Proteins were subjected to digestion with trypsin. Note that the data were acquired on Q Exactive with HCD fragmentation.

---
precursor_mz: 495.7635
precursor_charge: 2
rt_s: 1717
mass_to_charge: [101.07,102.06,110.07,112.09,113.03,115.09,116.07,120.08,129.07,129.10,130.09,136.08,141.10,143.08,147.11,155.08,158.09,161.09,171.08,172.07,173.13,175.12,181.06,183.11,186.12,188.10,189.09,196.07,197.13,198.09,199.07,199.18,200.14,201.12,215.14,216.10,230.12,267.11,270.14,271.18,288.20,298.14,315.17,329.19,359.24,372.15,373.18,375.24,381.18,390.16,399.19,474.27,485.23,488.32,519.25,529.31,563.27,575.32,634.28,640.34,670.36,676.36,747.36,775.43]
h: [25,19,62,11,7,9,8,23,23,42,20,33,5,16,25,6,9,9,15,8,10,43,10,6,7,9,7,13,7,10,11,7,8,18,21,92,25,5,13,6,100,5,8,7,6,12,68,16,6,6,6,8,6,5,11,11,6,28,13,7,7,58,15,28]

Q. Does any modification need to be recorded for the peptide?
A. None to report.

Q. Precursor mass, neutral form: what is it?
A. 989.512 Da, i.e. (m/z − 1.00728) × 2.

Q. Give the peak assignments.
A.
175.12  y1 +R
288.20  y2 +I
474.27  y4 +AD
575.32  y5 +T
676.36  y6 +T
775.43  y7 +V
216.10  b2 +TN
315.17  b3 +V
158.09  y1-NH3
271.18  y2-NH3
198.09  b2-H2O
199.07  b2-NH3
298.14  b3-NH3
399.19  b4-NH3
188.10  a2
112.09  imm R-NH3

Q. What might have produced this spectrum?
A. TNVTTADIR, 99%

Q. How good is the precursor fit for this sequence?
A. The error is -1.7 ppm, given a calculated m/z of 495.7644.

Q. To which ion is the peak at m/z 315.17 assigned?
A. m/z 315.17 = b3; the first 3 residues (TNV), charge 1+.

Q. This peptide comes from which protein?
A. LD25519p (CG18259, A9UN96), residues 375 to 383; the same sequence is also encoded elsewhere (other genes: 2).